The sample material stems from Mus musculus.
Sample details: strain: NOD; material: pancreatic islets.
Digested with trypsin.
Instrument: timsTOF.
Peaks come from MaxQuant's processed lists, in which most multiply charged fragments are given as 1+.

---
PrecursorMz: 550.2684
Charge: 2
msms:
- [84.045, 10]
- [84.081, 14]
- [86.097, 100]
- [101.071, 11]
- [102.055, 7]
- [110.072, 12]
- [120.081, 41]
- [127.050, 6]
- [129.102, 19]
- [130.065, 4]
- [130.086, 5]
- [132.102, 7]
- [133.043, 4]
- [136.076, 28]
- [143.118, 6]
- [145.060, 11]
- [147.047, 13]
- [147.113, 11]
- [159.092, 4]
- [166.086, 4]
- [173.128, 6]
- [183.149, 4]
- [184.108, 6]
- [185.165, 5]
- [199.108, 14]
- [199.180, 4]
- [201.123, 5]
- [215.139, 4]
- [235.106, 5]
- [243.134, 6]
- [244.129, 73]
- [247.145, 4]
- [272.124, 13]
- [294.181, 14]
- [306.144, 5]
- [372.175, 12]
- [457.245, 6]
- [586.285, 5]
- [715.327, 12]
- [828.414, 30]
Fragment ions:
y1 147.113
y2 294.181
y3 457.245
y4 586.285
y5 715.327
y6 828.414
b2 272.124
y1-H2O 129.102
y1-NH3 130.086
a1 145.060
a2 244.129
int(IE-CO) 215.139
int(IE) 243.134
int(IEE) 372.175
imm(E-H2O) 84.045
imm(K-NH3) 84.081
imm(L/I) 86.097
imm(E) 102.055
imm(F) 120.081
imm(Y) 136.076
Likeliest peptide: [Carbamidomethyl]-DVIEEYFK
Est. probability: 0.50
Alternatives: D[Carbamidomethyl]VIEEYFK - 0.20; something unlisted - 0.30
The doubt is over which residue is modified.
Measured neutral mass: 1098.522 Da